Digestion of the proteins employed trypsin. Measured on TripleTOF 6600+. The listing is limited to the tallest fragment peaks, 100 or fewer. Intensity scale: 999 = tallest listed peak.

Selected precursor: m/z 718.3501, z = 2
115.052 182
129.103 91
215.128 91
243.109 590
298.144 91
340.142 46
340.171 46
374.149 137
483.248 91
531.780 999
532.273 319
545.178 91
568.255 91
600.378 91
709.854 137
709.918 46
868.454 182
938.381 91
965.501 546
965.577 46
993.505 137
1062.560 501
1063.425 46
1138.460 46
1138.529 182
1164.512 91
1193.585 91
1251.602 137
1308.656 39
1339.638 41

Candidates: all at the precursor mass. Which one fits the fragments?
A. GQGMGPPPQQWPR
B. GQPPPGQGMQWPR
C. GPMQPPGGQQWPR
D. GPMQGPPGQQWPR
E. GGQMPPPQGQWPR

Result: E, GGQMPPPQGQWPR.

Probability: 0.99
Peak assignments:
y7	868.454
y8	965.501
y8(2+)	483.248
y9	1062.560
y9(2+)	531.780
y10	1193.585
b2	115.052
b3	243.109
b4	374.149
b6	568.255
b11	1164.512